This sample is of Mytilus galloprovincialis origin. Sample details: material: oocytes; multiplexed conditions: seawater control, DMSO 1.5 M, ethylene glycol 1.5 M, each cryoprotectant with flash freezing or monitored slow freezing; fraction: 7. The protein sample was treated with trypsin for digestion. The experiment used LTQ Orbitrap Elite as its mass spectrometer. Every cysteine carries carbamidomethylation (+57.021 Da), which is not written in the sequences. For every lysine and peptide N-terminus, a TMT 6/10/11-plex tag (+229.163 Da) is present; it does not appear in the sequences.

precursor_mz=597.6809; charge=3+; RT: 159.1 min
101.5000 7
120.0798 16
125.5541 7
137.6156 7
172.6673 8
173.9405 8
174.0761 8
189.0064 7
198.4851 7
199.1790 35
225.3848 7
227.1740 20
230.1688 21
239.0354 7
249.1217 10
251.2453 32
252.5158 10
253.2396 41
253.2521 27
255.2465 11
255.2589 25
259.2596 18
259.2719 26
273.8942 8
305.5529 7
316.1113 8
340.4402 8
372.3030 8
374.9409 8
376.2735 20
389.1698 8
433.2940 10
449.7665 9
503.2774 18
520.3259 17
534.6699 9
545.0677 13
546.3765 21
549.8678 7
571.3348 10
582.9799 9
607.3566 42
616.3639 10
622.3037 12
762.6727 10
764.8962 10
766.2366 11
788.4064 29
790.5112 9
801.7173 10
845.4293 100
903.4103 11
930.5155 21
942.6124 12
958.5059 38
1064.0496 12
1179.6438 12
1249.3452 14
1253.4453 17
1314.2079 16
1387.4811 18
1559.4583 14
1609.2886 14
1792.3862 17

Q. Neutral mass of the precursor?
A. In daltons, 1790.021, from (m/z − 1.00728) × 3.

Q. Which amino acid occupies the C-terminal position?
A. Lysine [K].

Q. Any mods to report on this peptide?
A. No, there is none to report.

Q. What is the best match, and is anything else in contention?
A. SWLGDGLLISSGK (confidence 0.99)

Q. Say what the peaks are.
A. b6 at 845.4293 | y4 at 607.3566 | b7 at 958.5059 | b5 at 788.4064 | intact tag at 230.1688 | a7 at 930.5155 | y1 at 376.2735 | b2 at 503.2774 | y3 at 520.3259 | y2 at 433.2940 | b3 at 616.3639

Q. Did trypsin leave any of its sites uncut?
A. Missed sites: 0.